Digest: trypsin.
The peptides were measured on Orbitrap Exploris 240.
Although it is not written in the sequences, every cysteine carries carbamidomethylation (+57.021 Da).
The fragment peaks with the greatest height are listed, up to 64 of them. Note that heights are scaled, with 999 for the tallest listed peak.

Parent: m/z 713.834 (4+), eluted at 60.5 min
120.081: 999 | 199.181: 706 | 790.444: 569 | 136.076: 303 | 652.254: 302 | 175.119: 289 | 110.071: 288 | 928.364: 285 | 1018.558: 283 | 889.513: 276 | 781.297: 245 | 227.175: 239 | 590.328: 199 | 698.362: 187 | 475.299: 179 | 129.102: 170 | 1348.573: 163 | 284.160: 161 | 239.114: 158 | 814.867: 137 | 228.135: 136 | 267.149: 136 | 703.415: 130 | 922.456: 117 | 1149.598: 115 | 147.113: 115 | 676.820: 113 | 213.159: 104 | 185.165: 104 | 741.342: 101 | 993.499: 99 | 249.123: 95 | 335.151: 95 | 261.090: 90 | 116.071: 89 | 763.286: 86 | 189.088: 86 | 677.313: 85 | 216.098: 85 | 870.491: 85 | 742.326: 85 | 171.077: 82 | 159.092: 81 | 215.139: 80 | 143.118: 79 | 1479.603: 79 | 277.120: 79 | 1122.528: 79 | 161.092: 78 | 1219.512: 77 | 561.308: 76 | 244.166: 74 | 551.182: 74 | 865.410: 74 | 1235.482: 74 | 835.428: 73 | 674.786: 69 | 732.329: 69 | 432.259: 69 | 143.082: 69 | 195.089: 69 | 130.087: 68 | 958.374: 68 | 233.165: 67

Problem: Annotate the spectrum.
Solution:
* 175.119 = y1
* 432.259 = y4
* 561.308 = y5
* 698.362 = y6
* 835.428 = y7
* 922.456 = y8
* 993.499 = y9
* 1122.528 = y10
* 676.820 = y12 2+
* 741.342 = y13 2+
* 814.867 = y14 2+
* 865.410 = y15 2+
* 189.088 = b2
* 732.329 = y13-H2O 2+
* 171.077 = b2-H2O
* 284.160 = b3-H2O
* 161.092 = a2
* 110.071 = H immonium
* 120.081 = F immonium

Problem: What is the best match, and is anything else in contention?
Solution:
- STLMNTLFNTTFETEEASHHEASVR, 0.99
Looks chimeric with: LILNYSPRDEEDEMMEVSLDATKR [z=4] - b2 227.175, y4 475.299, y5 590.328, y6 703.415, y7 790.444, y8 889.513, y9 1018.558, y10 1149.598